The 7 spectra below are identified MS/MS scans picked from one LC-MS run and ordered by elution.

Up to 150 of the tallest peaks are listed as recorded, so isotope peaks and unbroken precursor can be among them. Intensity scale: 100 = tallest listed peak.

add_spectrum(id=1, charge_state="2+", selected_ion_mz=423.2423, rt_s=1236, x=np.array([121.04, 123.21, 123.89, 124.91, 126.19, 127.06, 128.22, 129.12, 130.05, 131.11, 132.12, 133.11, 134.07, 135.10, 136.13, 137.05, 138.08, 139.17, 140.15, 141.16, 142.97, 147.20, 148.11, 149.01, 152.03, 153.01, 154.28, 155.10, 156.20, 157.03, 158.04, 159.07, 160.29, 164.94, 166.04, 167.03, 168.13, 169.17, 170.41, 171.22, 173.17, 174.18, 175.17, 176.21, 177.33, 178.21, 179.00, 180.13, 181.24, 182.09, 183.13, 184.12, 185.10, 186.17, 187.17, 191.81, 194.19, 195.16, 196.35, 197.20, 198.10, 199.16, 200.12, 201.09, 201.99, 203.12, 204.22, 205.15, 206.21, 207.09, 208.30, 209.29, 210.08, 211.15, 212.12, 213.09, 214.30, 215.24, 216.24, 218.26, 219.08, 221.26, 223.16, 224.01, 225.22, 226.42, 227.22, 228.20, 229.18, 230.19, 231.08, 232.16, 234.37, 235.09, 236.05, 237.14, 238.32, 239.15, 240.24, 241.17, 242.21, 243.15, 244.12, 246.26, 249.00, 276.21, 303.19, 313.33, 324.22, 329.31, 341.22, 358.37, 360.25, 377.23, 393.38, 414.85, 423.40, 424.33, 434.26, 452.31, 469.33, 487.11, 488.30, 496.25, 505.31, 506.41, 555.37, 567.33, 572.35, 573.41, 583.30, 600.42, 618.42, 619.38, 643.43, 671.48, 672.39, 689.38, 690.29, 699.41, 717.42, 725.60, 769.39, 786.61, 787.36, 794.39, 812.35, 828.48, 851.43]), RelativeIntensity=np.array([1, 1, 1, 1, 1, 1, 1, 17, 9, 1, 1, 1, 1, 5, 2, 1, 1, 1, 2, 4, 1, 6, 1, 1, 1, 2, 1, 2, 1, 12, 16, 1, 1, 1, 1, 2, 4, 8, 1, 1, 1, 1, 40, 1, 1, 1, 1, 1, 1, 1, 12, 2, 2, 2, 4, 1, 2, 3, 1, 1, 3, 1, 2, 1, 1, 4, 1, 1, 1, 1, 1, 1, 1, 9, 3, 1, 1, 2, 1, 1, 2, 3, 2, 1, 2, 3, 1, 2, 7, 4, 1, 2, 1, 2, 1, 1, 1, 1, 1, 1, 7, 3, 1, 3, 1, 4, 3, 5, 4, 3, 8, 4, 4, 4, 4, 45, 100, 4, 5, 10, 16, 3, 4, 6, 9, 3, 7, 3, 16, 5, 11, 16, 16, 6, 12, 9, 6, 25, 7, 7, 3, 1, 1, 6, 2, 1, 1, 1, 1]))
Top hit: RAIQMAR (confidence 99%)
Precursor error: -0.1 ppm
Source protein: Pyruvate kinase (pyk, I7GAS3)
Species: Mycolicibacterium smegmatis
Measured neutral mass: 844.470 Da
Labelled peaks: 129.12 = a1; 175.17 = y1; 200.12 = a2; 211.15 = b2-NH3; 229.18 = y2-NH3; 246.26 = y2; 313.33 = a3; 324.22 = b3-NH3; 341.22 = b3; 360.25 = y3-NH3; 377.23 = y3; 452.31 = b4-NH3; 469.33 = b4; 488.30 = y4-NH3; 505.31 = y4; 506.41 = y4 isotope; 583.30 = b5-NH3; 600.42 = b5; 618.42 = y5; 619.38 = y5 isotope; 643.43 = a6; 671.48 = b6; 689.38 = y6; 690.29 = y6 isotope

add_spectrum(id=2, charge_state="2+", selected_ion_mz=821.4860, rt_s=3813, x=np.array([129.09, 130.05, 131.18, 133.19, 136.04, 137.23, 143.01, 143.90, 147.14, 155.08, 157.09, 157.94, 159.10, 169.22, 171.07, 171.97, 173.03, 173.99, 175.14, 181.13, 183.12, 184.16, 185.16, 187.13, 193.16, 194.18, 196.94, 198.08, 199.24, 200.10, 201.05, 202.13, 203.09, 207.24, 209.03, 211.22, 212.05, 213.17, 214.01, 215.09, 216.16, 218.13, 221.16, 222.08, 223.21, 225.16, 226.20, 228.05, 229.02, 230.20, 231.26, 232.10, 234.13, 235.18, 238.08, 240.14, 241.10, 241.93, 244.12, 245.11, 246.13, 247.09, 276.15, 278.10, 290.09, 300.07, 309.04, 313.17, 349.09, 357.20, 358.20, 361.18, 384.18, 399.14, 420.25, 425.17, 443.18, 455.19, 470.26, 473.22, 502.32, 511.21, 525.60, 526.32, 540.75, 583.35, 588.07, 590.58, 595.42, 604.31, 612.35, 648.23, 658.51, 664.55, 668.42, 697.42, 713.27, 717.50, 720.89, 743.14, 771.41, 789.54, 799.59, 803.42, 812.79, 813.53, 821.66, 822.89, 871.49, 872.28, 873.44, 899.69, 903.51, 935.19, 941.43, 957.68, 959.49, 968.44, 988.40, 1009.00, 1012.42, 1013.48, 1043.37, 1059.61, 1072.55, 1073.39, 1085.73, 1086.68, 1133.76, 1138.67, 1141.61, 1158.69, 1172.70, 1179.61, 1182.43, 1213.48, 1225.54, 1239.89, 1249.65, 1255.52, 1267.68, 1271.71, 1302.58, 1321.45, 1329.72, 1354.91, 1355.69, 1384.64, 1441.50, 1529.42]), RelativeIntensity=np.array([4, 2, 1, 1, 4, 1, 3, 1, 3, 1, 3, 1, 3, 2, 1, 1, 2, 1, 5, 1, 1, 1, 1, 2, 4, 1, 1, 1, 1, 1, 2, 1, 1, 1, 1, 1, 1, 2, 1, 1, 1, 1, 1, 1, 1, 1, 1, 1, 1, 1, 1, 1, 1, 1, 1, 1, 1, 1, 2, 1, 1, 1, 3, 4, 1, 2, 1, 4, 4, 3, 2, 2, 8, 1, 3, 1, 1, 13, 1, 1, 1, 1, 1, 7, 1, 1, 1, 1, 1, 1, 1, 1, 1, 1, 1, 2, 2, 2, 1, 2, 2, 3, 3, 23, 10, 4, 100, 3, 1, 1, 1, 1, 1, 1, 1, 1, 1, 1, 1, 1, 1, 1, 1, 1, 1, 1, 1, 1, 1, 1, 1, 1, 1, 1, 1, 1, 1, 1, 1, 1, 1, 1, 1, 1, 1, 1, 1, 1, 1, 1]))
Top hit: RTLLSSIPGAAVTSIR (confidence 99%)
Precursor error: +0.1 ppm
Source protein: DNA-directed RNA polymerase subunit alpha (rpoA, A0QSL8)
Species: Mycolicibacterium smegmatis
Measured neutral mass: 1640.957 Da
Labelled peaks: 129.09 = a1; 157.09 = y1-H2O; 175.14 = y1; 230.20 = a2; 240.14 = b2-H2O; 357.20 = y3-H2O; 658.51 = b6; 717.50 = y7; 771.41 = b7; 812.79 = prec-H2O 2+; 871.49 = y9; 1141.61 = y12-NH3; 1158.69 = y12; 1249.65 = b13-H2O; 1267.68 = b13; 1271.71 = y13

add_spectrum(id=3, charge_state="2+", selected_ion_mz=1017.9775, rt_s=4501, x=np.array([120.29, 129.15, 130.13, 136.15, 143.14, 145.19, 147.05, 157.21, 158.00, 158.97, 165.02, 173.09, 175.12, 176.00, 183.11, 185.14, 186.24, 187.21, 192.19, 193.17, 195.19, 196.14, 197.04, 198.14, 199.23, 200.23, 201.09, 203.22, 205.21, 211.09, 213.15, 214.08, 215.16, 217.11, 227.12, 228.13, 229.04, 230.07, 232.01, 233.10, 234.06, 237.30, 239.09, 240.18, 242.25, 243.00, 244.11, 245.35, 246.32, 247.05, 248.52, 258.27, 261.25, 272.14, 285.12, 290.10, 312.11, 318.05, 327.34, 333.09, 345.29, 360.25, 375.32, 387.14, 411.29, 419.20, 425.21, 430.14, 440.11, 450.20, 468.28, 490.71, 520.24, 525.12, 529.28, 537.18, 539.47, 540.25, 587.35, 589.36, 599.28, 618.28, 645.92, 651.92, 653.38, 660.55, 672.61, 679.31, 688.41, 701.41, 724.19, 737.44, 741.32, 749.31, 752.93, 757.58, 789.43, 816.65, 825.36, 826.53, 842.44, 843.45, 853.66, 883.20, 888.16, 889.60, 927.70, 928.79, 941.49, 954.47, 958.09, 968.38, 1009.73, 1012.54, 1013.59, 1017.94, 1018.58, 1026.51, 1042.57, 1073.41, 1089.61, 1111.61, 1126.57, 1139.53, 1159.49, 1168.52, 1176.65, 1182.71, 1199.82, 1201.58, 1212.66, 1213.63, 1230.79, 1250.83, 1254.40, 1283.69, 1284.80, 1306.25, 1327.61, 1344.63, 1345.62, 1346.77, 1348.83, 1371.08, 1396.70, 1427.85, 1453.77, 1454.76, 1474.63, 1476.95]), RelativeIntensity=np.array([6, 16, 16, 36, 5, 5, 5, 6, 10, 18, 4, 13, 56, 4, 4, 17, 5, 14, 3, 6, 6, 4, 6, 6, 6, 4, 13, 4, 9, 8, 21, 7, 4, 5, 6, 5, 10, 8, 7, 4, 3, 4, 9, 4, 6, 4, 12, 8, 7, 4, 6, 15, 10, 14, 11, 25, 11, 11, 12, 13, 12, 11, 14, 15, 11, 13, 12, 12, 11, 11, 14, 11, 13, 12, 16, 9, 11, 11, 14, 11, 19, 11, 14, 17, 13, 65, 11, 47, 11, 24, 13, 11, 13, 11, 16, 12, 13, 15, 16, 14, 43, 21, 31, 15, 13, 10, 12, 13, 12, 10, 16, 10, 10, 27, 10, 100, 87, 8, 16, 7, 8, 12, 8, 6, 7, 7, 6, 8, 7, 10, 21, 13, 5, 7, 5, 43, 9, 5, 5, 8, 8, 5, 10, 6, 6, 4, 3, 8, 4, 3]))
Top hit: AAYEM(ox)GIATVAVYPYEDR (confidence 99%)
Precursor error: +0.0 ppm
Source protein: Pyruvate carboxylase (pca, I7G857)
Species: Mycolicibacterium smegmatis
Measured neutral mass: 2033.940 Da
Labelled peaks: 136.15 = Imm-Y; 143.14 = b2; 157.21 = y1-H2O; 175.12 = y1; 272.14 = y2-H2O; 290.10 = y2; 419.20 = y3; 679.31 = y5; 825.36 = y6-NH3; 842.44 = y6; 843.45 = y6 isotope; 941.49 = y7; 1012.54 = y8; 1013.59 = y8 isotope; 1111.61 = y9; 1212.66 = y10; 1213.63 = y10 isotope; 1283.69 = y11; 1284.80 = y11 isotope; 1396.70 = y12

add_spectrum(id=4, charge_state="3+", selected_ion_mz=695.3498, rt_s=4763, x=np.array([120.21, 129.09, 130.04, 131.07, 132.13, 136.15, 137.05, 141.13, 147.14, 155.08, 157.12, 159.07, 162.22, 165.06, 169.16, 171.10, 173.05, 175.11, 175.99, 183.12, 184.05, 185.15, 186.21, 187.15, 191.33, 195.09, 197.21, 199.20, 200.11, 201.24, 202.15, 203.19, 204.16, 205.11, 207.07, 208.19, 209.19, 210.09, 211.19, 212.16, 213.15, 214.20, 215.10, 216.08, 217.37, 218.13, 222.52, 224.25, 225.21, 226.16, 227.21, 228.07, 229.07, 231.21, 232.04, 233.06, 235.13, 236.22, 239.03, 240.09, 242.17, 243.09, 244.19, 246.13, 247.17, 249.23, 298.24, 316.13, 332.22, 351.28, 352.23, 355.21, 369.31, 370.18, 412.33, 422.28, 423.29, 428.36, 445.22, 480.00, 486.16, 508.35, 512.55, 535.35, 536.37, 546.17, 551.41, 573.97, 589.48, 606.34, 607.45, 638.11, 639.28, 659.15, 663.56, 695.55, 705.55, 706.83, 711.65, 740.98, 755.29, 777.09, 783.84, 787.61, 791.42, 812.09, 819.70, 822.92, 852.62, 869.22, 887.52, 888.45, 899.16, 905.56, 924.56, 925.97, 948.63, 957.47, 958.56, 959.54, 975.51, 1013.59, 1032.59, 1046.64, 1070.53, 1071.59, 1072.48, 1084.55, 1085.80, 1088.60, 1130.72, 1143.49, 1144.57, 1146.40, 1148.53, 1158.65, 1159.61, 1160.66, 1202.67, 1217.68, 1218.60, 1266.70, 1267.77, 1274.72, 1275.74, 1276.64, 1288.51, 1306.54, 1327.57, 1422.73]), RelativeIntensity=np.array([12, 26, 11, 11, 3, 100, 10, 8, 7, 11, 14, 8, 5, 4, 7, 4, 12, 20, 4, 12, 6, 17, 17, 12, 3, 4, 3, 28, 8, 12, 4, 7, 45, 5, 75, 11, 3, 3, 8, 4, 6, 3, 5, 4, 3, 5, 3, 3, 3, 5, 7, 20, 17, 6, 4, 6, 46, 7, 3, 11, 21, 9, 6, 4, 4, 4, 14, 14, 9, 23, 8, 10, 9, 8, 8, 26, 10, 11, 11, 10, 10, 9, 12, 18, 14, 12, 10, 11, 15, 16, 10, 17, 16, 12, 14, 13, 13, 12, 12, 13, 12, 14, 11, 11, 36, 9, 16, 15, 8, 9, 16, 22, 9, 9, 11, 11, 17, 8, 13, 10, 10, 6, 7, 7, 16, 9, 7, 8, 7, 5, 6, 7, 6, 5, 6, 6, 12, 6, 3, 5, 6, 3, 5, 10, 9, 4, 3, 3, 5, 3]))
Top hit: YAINNSFGFGGHNVALAFGK (confidence 99%)
Precursor error: +0.0 ppm
Source protein: 3-oxoacyl-[acyl-carrier-protein] synthase 2 (MSMEG_4328, A0R0B5)
Species: Mycolicibacterium smegmatis
Measured neutral mass: 2083.028 Da
Labelled peaks: 120.21 = Imm-F; 129.09 = y1-H2O; 136.15 = Imm-Y; 147.14 = y1; 204.16 = y2; 207.07 = a2; 235.13 = b2; 351.28 = y3; 352.23 = y3 isotope; 422.28 = y4; 423.29 = y4 isotope; 445.22 = b4-NH3; 535.35 = y5; 606.34 = y6; 638.11 = y13 2+; 705.55 = y7; 711.65 = y14 2+; 812.09 = y16 2+; 822.92 = b16-H2O 2+; 869.22 = y17 2+; 925.97 = y18 2+; 1013.59 = y10; 1070.53 = y11; 1217.68 = y12; 1274.72 = y13; 1275.74 = y13 isotope

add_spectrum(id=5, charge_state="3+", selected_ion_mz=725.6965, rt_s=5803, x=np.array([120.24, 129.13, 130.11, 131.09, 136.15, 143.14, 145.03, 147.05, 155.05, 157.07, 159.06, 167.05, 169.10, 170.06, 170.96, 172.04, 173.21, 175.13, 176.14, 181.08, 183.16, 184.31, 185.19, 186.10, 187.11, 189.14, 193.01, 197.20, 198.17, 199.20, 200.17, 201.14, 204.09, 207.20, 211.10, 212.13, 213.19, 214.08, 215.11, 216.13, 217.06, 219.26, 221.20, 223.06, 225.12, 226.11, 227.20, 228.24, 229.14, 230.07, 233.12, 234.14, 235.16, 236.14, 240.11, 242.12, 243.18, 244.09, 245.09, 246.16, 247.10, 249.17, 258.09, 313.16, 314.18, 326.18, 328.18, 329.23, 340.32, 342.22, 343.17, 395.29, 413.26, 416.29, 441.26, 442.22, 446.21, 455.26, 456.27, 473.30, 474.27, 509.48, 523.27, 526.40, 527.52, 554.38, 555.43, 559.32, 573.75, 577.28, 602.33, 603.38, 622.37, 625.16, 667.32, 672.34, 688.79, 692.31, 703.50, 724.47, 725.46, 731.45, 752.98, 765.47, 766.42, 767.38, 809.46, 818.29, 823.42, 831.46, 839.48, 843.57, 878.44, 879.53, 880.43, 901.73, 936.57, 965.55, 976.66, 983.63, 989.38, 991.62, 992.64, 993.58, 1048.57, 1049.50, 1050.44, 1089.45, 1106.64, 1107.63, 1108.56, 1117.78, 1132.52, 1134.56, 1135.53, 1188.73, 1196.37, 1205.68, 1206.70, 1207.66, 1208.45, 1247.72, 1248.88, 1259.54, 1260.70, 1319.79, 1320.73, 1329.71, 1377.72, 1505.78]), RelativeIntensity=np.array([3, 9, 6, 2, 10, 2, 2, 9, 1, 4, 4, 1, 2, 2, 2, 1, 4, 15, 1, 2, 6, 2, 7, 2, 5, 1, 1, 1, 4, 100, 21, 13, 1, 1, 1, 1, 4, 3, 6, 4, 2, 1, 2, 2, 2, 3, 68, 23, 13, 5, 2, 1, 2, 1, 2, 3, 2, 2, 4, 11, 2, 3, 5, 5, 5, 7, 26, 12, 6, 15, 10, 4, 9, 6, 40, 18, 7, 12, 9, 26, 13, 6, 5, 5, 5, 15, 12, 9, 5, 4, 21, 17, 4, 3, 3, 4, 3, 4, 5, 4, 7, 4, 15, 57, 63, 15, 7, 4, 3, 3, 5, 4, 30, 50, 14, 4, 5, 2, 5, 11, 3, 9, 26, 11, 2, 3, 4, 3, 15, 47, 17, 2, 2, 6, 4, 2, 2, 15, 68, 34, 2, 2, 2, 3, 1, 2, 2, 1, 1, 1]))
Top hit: LDGGTNLGAEISAHFDSMLVK (confidence 90%)
Precursor error: -0.0 ppm
Source protein: Pyruvate carboxylase (pca, I7G857)
Species: Mycolicibacterium smegmatis
Measured neutral mass: 2174.068 Da
Labelled peaks: 129.13 = y1-H2O; 147.05 = y1; 246.16 = y2; 258.09 = a3; 342.22 = y3-NH3; 473.30 = y4-NH3; 577.28 = y5; 692.31 = y6; 752.98 = y14 2+; 809.46 = y15 2+; 839.48 = y7; 843.57 = b17 2+; 1134.56 = y10; 1135.53 = y10 isotope; 1247.72 = y11; 1248.88 = y11 isotope

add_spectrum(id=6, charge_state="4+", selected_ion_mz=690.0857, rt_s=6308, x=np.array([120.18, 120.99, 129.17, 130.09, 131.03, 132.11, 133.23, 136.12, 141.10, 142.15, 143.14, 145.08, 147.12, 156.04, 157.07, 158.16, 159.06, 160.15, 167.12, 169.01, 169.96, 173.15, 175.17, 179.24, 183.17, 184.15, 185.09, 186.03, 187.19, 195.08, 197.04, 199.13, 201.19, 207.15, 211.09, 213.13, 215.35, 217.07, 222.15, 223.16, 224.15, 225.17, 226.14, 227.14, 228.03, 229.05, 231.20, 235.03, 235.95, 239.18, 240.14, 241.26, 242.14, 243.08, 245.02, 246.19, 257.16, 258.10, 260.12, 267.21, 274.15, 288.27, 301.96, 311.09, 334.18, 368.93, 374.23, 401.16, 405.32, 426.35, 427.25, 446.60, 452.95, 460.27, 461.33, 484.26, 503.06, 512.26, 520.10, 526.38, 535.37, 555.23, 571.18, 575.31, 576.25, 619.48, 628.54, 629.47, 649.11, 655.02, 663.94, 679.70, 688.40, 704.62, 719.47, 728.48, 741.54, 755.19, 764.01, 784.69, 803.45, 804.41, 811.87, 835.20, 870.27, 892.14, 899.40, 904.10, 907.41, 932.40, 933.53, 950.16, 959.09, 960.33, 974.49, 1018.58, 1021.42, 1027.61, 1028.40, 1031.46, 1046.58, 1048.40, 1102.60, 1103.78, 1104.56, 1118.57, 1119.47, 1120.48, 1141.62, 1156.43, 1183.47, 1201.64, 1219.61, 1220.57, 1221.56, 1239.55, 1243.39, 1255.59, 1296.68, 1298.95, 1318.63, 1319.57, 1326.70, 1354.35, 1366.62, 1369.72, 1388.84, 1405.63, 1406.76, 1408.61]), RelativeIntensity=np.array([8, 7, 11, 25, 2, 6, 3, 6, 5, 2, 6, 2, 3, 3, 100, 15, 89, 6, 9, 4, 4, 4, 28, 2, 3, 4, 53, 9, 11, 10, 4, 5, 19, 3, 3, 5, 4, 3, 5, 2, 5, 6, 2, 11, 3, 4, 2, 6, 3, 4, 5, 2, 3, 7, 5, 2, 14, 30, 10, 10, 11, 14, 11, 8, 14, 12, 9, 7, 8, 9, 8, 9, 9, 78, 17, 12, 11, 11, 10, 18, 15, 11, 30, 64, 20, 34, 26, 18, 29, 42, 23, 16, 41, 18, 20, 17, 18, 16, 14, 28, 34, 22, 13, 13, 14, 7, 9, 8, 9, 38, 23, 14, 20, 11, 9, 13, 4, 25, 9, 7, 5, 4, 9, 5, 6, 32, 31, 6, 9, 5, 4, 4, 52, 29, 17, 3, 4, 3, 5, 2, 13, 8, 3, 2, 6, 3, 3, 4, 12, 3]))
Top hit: LAADFWHGLFGHSVTWEDIDWVR (confidence 99%)
Precursor error: +0.0 ppm
Source protein: L-lactate 2-monooxygenase (MSMEI_3870, I7FNP4)
Species: Mycolicibacterium smegmatis
Measured neutral mass: 2756.314 Da
Labelled peaks: 120.18 = Imm-F; 157.07 = a2 or y1-H2O; 159.06 = Imm-W; 167.12 = b2-H2O; 175.17 = y1; 185.09 = b2; 257.16 = y2-NH3; 274.15 = y2; 288.27 = y4 2+; 460.27 = y3; 461.33 = y3 isotope; 575.31 = y4; 576.25 = y4 isotope; 803.45 = y6; 804.41 = y6 isotope; 932.40 = y7; 933.53 = y7 isotope; 950.16 = y16-H2O 2+; 959.09 = y16 2+; 1027.61 = y17 2+; 1118.57 = y8; 1201.64 = y9-H2O; 1219.61 = y9; 1220.57 = y9 isotope; 1318.63 = y10; 1319.57 = y10 isotope; 1405.63 = y11

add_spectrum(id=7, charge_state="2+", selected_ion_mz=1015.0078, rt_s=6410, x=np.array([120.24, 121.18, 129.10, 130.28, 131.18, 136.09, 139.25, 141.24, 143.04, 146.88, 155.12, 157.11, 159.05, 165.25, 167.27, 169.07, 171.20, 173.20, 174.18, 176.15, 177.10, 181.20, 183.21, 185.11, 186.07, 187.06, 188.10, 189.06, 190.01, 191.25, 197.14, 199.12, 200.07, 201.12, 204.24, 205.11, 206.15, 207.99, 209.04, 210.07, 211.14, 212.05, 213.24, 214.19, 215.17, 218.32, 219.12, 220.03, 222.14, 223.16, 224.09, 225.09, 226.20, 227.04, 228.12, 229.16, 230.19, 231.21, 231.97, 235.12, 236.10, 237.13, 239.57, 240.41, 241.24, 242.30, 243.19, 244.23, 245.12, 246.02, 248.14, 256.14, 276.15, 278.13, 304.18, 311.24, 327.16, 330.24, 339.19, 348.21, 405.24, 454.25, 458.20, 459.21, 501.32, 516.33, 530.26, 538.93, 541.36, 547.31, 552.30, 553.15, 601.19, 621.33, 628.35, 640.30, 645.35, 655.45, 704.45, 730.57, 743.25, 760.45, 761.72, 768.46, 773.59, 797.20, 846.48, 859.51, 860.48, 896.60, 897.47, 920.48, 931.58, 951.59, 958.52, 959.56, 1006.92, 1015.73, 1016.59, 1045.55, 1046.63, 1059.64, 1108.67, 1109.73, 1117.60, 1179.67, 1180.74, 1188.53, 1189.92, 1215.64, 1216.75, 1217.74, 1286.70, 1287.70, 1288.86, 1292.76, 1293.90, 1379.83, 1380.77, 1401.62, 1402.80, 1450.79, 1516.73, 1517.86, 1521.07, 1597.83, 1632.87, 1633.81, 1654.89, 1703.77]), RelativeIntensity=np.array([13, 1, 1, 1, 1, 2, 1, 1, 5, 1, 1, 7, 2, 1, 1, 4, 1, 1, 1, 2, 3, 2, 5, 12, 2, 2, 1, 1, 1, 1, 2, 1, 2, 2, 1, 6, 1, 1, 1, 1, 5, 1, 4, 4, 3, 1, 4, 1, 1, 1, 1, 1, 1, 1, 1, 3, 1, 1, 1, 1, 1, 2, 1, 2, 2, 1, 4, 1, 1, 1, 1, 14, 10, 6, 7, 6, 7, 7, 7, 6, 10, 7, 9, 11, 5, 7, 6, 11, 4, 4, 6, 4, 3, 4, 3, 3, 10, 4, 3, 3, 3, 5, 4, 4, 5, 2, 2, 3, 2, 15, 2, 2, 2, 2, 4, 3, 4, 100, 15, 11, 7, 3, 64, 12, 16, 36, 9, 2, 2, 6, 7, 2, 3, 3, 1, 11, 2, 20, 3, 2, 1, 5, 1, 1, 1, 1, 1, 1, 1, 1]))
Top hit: LAAAADDDAVASVVDELIDR (confidence 90%)
Precursor error: -0.0 ppm
Source protein: Transcription-repair-coupling factor (mfd, A0R3C5)
Species: Mycolicibacterium smegmatis
Measured neutral mass: 2028.001 Da
Labelled peaks: 185.11 = b2; 256.14 = b3; 327.16 = b4; 516.33 = y4; 645.35 = y5; 760.45 = y6; 859.51 = y7; 958.52 = y8; 1045.55 = y9; 1046.63 = y9 isotope; 1215.64 = y11; 1286.70 = y12; 1287.70 = y12 isotope; 1401.62 = y13; 1402.80 = y13 isotope; 1516.73 = y14; 1517.86 = y14 isotope

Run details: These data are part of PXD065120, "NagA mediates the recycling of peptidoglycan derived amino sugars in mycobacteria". Species: Mycolicibacterium smegmatis. Peptides were produced with trypsin as the protease. These spectra were measured on Orbitrap Fusion. Low-resolution MS/MS; allow 0.5 m/z on fragment masses.